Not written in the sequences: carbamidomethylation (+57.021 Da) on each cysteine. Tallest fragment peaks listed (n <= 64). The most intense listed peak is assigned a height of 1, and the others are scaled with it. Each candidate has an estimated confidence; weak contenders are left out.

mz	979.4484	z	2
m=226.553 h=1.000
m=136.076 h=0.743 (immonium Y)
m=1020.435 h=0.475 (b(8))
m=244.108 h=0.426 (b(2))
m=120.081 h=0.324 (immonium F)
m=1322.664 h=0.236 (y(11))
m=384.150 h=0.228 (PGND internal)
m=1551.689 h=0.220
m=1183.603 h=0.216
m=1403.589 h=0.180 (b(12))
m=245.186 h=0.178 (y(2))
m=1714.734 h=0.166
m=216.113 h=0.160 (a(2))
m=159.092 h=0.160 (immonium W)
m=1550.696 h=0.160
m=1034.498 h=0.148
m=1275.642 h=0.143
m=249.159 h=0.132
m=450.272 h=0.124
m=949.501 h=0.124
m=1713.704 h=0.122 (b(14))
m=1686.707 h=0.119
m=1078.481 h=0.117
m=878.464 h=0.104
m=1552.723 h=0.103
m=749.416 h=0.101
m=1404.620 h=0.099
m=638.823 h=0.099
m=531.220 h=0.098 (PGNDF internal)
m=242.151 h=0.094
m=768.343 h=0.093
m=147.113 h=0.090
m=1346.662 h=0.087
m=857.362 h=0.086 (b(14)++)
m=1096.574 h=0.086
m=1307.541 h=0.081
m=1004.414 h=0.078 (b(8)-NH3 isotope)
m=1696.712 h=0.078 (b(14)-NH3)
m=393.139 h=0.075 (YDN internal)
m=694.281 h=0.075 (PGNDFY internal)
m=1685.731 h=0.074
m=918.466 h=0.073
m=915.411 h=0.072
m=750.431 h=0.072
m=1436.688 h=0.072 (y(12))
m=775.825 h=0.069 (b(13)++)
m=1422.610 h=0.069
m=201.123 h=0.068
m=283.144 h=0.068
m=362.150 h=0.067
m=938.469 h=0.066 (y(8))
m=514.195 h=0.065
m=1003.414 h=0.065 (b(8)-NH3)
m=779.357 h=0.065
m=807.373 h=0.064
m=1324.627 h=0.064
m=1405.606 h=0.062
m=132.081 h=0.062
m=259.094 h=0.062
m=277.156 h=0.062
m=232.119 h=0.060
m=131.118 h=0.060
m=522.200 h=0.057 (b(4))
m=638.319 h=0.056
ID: GWYDNPMRPGNDFYIL
Posterior probability: 85%
Competing matches: none close
Modifications: none
Formula: C91H124N22O25S
Error: -0.3 ppm
Measured neutral mass: 1956.882 Da
Specificity: one end was not made by the enzyme

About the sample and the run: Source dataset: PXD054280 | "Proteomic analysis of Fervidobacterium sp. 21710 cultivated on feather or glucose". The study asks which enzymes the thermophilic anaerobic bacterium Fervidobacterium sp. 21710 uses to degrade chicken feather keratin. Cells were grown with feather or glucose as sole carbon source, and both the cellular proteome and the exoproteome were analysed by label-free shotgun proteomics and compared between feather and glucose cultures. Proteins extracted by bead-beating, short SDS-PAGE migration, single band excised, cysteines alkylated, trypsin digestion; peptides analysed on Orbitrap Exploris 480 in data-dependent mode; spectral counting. The sample: organism: Fervidobacterium sp; strain: DSM 21710; genome: CP126500. The digesting enzyme was trypsin. Tandem mass spectra were obtained on Orbitrap Exploris 480.